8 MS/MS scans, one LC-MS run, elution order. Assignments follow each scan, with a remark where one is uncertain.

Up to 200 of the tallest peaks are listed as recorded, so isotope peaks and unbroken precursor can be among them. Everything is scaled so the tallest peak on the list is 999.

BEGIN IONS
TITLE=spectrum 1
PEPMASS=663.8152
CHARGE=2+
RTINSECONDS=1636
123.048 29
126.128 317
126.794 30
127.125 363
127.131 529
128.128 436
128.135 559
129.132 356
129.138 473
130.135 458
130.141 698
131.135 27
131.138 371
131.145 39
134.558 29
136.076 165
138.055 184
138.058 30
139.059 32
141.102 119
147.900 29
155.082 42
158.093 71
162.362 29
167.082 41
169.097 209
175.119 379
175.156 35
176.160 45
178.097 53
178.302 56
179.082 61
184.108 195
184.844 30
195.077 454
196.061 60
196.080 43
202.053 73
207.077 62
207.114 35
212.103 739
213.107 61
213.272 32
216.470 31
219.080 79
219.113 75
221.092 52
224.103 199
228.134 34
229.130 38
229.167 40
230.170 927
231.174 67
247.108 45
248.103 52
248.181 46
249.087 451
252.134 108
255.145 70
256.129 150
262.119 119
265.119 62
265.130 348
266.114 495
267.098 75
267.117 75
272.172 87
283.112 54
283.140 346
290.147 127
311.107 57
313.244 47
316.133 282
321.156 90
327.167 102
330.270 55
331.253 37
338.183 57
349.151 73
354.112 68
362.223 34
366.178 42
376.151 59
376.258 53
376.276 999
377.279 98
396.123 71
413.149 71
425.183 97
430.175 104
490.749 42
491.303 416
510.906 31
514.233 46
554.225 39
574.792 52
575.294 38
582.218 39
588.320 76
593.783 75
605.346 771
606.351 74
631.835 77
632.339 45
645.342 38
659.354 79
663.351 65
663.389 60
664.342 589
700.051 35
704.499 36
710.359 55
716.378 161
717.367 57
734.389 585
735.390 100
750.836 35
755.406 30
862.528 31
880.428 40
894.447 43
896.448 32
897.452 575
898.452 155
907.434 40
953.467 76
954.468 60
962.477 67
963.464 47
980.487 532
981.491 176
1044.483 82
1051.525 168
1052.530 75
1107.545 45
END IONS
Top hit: NPAM(+15.99)YENDK(+229.16)
Assignment confidence: very high
Also possible: none found
Peaks accounted for:
  376.276 y1
  230.170 cleaved tag
  605.346 y3
  212.103 b2
  130.141 reporter
  734.389 y4
  897.452 y5
  128.135 reporter
  980.487 y6-CH4SO
  127.131 reporter
  266.114 b3-NH3
  129.138 reporter
  130.135 reporter
  195.077 b2-NH3
  128.128 reporter
  491.303 y2
  131.138 reporter
  127.125 reporter
  129.132 reporter
  265.130 b3-H2O
  283.140 b3
  126.128 reporter
  316.133 int(PAM(+15.99))
  169.097 int(PA)
  184.108 a2
  981.491 y6-CH4SO isotope
  1051.525 y7-CH4SO
  136.076 imm(Y)
  716.378 y4-H2O
  898.452 y5 isotope
  141.102 int(PA-CO)
  430.175 b4
  735.390 y4 isotope
  377.279 y1 isotope
  1044.483 y6
  219.080 int(AM(+15.99))
  588.320 y3-NH3
  1052.530 y7-CH4SO isotope
  267.117 b3-NH3 isotope
  606.351 y3 isotope
  413.149 b4-NH3
  255.145 a3
  231.174 cleaved tag isotope
  213.107 b2 isotope
  311.107 int(M(+15.99)Y)
  717.367 y4-NH3
  283.112 int(M(+15.99)Y-CO)
  514.233 y6-NH3++
  196.080 b2-NH3 isotope
  366.178 b4-CH4SO
  880.428 y5-NH3
  131.145 reporter
  131.135 reporter

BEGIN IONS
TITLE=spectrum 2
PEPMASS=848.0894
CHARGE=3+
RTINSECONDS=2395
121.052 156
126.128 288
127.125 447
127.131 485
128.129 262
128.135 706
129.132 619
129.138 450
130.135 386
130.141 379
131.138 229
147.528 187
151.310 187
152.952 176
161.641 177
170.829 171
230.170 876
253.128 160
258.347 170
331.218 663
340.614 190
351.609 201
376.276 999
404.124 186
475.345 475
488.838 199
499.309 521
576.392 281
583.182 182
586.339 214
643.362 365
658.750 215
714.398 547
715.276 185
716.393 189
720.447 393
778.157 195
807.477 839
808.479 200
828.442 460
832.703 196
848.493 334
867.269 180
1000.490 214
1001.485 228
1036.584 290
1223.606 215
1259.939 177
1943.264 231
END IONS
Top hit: (+229.16)-TPASGANGDGSM(+15.99)SQTQSGSTVK(+229.16)
Assignment confidence: very high
Also possible: none found
Peaks accounted for:
  376.276 y1
  230.170 cleaved tag
  807.477 y6
  128.135 reporter
  331.218 b1
  129.132 reporter
  714.398 b6
  499.309 b3
  127.131 reporter
  475.345 y2
  828.442 b7
  129.138 reporter
  127.125 reporter
  720.447 y5
  130.135 reporter
  130.141 reporter
  643.362 b5
  1036.584 y8
  126.128 reporter
  576.392 y3
  128.129 reporter
  131.138 reporter
  1001.485 b9 isotope
  586.339 b4
  1000.490 b9
  808.479 y6 isotope

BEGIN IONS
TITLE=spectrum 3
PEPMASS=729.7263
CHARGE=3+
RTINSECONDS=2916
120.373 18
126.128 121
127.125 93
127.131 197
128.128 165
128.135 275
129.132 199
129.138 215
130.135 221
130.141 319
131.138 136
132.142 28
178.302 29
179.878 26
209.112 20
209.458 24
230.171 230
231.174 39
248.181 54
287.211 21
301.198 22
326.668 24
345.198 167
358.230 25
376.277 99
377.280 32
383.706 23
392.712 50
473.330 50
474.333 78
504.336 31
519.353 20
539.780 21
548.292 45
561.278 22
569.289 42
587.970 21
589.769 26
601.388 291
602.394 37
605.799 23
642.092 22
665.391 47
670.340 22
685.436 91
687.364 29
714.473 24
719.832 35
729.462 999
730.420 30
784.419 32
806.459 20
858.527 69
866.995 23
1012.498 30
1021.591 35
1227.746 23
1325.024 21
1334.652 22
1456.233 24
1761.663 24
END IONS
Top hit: (+229.16)-DSHTRTTHYGSLPQK(+229.16) selected as M+1
Assignment confidence: high
Also possible: none found
Peaks accounted for:
  130.141 reporter
  601.388 y3
  128.135 reporter
  230.171 cleaved tag
  130.135 reporter
  129.138 reporter
  129.132 reporter
  127.131 reporter
  345.198 b1
  128.128 reporter
  131.138 reporter
  126.128 reporter
  376.277 y1
  127.125 reporter
  858.527 y6
  569.289 b3
  231.174 cleaved tag isotope
  602.394 y3 isotope
  1021.591 y7
  377.280 y1 isotope
  504.336 y2
  132.142 reporter isotope
  714.473 y4
  326.668 b4-H2O++
  670.340 b4
  301.198 y3++

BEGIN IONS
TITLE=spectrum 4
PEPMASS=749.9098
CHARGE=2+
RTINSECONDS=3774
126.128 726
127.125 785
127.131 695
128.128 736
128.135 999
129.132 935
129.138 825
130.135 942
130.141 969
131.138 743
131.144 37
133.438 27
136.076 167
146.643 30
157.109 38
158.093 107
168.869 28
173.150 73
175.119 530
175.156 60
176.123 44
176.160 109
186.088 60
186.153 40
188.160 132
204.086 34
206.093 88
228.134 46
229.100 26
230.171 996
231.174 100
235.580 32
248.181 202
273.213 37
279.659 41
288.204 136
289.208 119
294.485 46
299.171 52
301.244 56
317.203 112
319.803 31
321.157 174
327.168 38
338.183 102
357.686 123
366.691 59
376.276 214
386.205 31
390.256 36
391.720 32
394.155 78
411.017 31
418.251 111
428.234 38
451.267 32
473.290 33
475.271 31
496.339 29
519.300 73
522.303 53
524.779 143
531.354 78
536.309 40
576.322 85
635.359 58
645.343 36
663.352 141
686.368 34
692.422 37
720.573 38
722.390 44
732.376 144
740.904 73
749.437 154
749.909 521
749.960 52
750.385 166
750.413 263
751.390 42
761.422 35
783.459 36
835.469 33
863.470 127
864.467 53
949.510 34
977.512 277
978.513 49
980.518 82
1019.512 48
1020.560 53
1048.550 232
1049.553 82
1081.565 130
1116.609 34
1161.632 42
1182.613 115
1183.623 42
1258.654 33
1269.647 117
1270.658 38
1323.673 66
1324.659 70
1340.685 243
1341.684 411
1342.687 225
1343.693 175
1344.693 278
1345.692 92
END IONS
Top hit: (+229.16)-STTGSSLNAIYR
Assignment confidence: very high
Also possible: none found
Peaks accounted for:
  128.135 reporter
  230.171 cleaved tag
  130.141 reporter
  130.135 reporter
  129.132 reporter
  129.138 reporter
  127.125 reporter
  131.138 reporter
  128.128 reporter
  126.128 reporter
  127.131 reporter
  175.119 y1
  749.909 precursor++
  977.512 b8
  750.413 precursor++ isotope
  1048.550 b9
  321.157 y2-NH3
  136.076 imm(Y)
  732.376 b6-H2O
  663.352 b5
  1081.565 y10
  863.470 b7
  1182.613 y11
  317.203 b1
  418.251 b2
  158.093 y1-NH3
  338.183 y2
  231.174 cleaved tag isotope
  576.322 b4
  1049.553 b9 isotope
  980.518 y9
  519.300 b3
  740.904 precursor-H2O++
  635.359 a5
  1020.560 a9
  522.303 y4
  864.467 b7 isotope
  299.171 int(LNA)
  978.513 b8 isotope
  176.123 y1 isotope
  1161.632 b10
  1183.623 y11 isotope
  157.109 y1-H2O
  131.144 reporter
  390.256 a2
  645.343 b5-H2O
  835.469 a7
  451.267 y3
  386.205 int(SLNA)

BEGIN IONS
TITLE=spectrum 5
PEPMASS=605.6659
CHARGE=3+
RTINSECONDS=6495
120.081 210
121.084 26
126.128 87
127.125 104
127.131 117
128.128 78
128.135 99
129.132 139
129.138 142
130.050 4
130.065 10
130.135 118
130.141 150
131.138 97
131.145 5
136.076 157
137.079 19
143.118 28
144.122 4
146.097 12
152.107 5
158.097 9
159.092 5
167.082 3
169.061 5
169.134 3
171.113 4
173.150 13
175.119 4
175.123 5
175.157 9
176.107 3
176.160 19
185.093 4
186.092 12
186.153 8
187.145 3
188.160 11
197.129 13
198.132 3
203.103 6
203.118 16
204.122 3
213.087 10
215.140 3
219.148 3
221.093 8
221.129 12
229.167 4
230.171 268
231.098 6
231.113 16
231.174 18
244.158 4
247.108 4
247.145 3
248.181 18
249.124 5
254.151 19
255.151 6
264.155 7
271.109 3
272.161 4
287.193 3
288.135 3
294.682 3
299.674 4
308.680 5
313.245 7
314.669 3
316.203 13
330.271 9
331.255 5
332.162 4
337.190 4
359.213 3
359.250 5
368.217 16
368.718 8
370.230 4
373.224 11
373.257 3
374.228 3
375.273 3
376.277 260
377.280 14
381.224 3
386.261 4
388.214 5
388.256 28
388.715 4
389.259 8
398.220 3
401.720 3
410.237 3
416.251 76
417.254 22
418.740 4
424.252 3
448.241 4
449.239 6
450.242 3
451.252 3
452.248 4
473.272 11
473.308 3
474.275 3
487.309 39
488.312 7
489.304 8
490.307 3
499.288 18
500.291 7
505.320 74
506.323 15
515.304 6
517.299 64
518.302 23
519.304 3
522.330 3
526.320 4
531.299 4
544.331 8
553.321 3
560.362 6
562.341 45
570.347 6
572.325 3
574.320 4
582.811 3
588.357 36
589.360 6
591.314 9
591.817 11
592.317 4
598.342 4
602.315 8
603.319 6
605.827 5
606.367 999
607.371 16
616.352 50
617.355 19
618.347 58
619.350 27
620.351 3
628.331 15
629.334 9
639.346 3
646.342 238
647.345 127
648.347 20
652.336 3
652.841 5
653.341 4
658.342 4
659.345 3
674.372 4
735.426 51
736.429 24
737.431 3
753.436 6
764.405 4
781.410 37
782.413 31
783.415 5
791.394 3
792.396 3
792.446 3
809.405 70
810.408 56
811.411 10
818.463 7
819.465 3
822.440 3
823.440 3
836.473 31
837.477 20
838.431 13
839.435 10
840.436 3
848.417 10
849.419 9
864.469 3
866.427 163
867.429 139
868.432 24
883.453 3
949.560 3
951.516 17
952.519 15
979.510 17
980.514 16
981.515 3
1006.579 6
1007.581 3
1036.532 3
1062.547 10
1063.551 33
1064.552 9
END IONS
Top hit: unassigned

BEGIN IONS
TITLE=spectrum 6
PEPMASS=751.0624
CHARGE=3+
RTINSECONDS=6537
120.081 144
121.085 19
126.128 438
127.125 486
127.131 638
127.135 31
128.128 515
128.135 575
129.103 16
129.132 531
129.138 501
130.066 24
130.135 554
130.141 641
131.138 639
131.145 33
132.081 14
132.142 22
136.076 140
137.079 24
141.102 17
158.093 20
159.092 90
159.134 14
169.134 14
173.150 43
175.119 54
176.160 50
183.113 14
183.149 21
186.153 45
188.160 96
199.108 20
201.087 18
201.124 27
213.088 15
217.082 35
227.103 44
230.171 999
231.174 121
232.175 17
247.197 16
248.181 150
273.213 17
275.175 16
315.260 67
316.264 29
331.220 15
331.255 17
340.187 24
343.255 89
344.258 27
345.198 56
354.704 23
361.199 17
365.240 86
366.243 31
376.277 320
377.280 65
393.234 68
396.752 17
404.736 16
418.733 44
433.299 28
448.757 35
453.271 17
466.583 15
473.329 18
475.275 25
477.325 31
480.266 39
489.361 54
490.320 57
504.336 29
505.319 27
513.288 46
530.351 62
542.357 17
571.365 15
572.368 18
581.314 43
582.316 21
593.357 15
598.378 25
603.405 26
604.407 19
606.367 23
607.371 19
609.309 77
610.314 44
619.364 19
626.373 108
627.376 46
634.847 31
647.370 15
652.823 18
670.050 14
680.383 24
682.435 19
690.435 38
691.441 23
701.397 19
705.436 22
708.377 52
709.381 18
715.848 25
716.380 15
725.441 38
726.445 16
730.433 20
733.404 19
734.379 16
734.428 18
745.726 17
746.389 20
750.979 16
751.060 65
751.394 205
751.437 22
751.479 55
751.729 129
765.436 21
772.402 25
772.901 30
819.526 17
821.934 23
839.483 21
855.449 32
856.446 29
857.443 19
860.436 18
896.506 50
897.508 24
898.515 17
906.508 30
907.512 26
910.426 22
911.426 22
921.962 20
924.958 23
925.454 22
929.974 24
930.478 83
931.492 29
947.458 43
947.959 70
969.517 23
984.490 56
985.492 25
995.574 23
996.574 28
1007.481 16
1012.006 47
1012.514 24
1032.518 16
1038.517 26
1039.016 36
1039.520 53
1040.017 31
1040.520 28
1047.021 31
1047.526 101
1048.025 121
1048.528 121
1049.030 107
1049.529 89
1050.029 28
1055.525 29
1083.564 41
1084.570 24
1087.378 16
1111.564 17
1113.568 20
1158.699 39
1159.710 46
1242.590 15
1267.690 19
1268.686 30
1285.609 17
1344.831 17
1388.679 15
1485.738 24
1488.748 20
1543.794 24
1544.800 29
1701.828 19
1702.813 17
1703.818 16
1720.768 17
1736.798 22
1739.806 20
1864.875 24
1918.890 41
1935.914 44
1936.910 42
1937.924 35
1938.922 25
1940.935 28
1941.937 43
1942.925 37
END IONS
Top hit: unassigned

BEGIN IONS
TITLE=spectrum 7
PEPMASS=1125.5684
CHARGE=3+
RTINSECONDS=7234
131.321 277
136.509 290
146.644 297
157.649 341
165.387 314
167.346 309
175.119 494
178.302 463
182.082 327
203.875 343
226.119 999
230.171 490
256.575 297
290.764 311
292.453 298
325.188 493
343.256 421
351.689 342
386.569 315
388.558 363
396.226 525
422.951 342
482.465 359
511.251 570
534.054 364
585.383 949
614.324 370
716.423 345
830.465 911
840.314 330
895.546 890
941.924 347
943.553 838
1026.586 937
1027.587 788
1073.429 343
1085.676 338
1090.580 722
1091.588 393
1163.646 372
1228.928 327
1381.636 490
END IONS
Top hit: (+229.16)-LLEMNLM(+15.99)HAPQVADAILGNQMFTHYDR selected as M+1
Assignment confidence: high
Also possible: none found
Peaks accounted for:
  585.383 b3
  1026.586 b7-CH4SO
  830.465 b5
  943.553 b6
  1027.587 b7-CH4SO isotope
  1090.580 b7
  511.251 int(PQVAD)
  396.226 int(APQV)
  175.119 y1
  325.188 int(PQV)
  1381.636 y11
  230.171 cleaved tag
  343.256 b1
  1091.588 b7 isotope
  1163.646 b8-CH4SO
  614.324 b8++
  716.423 b4

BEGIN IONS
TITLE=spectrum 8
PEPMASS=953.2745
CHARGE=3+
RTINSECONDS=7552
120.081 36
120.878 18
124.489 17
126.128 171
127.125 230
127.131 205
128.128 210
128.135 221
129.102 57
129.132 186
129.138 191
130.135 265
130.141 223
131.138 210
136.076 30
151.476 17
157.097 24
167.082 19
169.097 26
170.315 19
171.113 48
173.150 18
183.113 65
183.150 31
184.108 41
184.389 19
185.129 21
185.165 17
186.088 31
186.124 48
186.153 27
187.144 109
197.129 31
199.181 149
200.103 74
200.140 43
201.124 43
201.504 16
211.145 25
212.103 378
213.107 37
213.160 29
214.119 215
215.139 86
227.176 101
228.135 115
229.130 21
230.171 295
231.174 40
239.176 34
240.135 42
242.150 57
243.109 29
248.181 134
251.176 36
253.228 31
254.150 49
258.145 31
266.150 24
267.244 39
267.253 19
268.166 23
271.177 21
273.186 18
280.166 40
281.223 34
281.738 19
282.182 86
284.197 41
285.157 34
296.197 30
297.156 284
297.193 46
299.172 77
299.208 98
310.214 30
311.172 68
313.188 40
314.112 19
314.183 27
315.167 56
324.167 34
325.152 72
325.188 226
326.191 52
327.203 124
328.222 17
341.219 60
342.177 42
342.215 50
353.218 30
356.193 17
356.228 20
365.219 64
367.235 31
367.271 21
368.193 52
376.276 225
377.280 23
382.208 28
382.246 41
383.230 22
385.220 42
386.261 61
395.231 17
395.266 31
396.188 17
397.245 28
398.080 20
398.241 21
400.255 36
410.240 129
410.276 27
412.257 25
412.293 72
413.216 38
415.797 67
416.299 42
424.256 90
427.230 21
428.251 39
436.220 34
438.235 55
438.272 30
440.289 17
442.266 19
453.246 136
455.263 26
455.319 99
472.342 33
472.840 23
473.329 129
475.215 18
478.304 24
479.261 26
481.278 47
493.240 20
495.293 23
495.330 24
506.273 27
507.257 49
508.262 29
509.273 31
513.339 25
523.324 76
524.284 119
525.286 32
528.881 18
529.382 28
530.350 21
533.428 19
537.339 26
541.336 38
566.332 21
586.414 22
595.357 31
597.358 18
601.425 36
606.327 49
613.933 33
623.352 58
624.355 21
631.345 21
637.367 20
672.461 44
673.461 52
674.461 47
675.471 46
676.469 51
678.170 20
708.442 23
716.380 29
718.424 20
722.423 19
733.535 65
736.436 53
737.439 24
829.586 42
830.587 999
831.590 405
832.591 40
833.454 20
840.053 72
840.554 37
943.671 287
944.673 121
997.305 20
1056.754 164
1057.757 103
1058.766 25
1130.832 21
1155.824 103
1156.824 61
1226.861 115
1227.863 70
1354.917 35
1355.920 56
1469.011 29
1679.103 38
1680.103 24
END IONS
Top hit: LLGGVTIAQGGVLPNIQAVLLPK(+229.16)K(+229.16)
Assignment confidence: very high
Also possible: none found
Peaks accounted for:
  830.587 y3
  831.590 y3 isotope
  230.171 cleaved tag
  943.671 y4
  130.135 reporter
  127.125 reporter
  325.188 int(LPN)
  376.276 y1
  130.141 reporter
  128.135 reporter
  214.119 int(GGV)
  131.138 reporter
  128.128 reporter
  127.131 reporter
  129.138 reporter
  129.132 reporter
  126.128 reporter
  1056.754 y5
  199.181 a2
  453.246 int(PNIQ)
  327.203 int(LGGV)
  944.673 y4 isotope
  524.284 int(PNIQA)
  1226.861 y7
  228.135 int(LGG)
  1155.824 y6
  1057.757 y5 isotope
  227.176 b2
  424.256 int(VLPN)
  299.172 int(QAV)
  523.324 b6-H2O
  840.053 y11++
  412.293 a5
  1227.863 y7 isotope
  415.797 y3++
  733.535 y2
  1156.824 y6 isotope
  341.219 b4
  623.352 int(PNIQAV)
  1355.920 y8 isotope
  315.167 int(GGVT)
  326.191 int(LPN) isotope
  240.135 int(GVT-H2O)
  416.299 y3++ isotope
  342.177 int(QGGV)
  284.197 b3
  832.591 y3 2nd isotope
  313.188 int(IAQ)
  231.174 cleaved tag isotope
  1679.103 y11
  541.336 b6
  840.554 y11++ isotope
  1354.917 y8
  472.342 y4++
  613.933 y7++
  525.286 int(PNIQA) isotope
  367.235 int(GVLP)
  258.145 int(GVT)
  310.214 int(VLP)
  438.272 int(LPNI)
  243.109 int(QGG)
  412.257 int(IQAV)
  1058.766 y5 2nd isotope
  513.339 a6
  1680.103 y11 isotope
  472.840 y4++ isotope
  377.280 y1 isotope
  427.230 int(NIQA)
  624.355 int(PNIQAV) isotope
  367.271 y2++
  528.881 y5++
  356.193 int(NIQ)
  440.289 b5

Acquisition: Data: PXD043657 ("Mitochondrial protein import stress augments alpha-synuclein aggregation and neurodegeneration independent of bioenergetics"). The sample material stems from Mus musculus. Sample conditions: material: spinal cord, Triton X-100 insoluble fraction; extract: 0.5% Triton X-100 insoluble fraction. Cleavage enzyme: trypsin. Instrument | Orbitrap Fusion Lumos.